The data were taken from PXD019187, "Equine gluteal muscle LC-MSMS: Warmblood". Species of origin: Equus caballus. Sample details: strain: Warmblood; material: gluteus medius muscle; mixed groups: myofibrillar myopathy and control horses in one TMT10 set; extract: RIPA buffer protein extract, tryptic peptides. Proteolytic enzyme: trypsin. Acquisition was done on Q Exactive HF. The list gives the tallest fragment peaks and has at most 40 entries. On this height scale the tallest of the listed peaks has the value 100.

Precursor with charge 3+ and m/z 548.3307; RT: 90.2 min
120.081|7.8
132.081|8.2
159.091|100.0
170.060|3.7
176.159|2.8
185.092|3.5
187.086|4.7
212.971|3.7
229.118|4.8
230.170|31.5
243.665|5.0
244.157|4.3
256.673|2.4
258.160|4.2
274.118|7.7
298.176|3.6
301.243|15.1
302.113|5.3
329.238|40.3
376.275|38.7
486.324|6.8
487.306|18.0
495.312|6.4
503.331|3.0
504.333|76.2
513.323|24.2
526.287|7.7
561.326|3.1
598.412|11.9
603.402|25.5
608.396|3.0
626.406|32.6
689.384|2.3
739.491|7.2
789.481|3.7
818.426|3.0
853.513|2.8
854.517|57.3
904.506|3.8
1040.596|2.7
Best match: [TMT6plex]-VPSILDWVQK[TMT6plex]
How sure: 0.99
Alternative assignments: none
Monoisotopic mass: 1641.9860 Da
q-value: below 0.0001
Source protein: Haptoglobin (LOC100067869, F6XWM5)
Residues: 352-361
Organism: Equus caballus
Measured neutral mass: 1641.970 Da
Order not shown by the fragments: P2-S3
Fragment matches:
m/z 376.28: y1
m/z 504.33: y2
m/z 603.40: y3
m/z 789.48: y4
m/z 904.51: y5
m/z 329.24: b1
m/z 513.32: b3
m/z 626.41: b4
m/z 739.49: b5
m/z 854.52: b6
m/z 1040.60: b7
m/z 486.32: y2-H2O
m/z 487.31: y2-NH3
m/z 244.16: y2-NH3(2+)
m/z 495.31: b3-H2O
m/z 608.40: b4-H2O
m/z 301.24: a1
m/z 598.41: a4
m/z 185.09: internal PS
m/z 229.12: internal LD
m/z 274.12: internal DW-CO
m/z 298.18: internal PSI
m/z 302.11: internal DW
m/z 526.29: internal PSILD
m/z 159.09: immonium W
m/z 230.17: cleaved tag